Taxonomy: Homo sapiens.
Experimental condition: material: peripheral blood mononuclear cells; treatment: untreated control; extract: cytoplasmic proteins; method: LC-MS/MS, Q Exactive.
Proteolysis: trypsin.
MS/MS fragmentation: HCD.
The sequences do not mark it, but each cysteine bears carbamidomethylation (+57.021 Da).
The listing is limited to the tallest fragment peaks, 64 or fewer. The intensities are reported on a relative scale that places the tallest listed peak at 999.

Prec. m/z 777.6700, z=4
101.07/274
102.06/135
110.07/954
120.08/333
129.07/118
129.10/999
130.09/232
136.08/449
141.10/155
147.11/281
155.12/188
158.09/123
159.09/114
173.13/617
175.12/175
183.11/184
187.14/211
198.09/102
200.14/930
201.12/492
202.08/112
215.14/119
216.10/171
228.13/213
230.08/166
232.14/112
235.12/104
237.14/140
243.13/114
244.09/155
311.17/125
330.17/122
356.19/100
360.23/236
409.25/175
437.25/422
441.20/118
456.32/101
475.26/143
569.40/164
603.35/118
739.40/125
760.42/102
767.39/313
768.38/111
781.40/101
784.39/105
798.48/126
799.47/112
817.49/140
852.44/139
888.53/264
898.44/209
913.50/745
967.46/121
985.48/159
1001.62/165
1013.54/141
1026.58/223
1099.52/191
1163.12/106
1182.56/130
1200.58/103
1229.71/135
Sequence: NIQSLEVIGKGTHCNQVEVIATLKDGRK, 0.90
Mods: only the fixed ones; Formula: C132H227N41O43S; Explained intensity: 44%; Bonds covered: 11 of 27; From protein: Platelet basic protein (PPBP, P02775); Protein's organism: Homo sapiens; Order taken from the database: N1-I2, S4-K10, G11-V17, E18-V19, T22-L23, G26-R27
Ions assigned:
* 101.07 = Q immonium
* 102.06 = E immonium
* 110.07 = H immonium
* 129.10 = y1-H2O
* 130.09 = y1-NH3
* 147.11 = y1
* 159.09 = y4 3+
* 200.14 = a2
* 228.13 = b2
* 330.17 = SLE internal
* 356.19 = b3
* 360.23 = y3
* 409.25 = y7 2+
* 475.26 = y4
* 603.35 = y5
* 767.39 = b7-NH3
* 799.47 = y7-H2O
* 817.49 = y7
* 888.53 = y8
* 1001.62 = y9
* 1013.54 = y18 2+
* 1229.71 = y11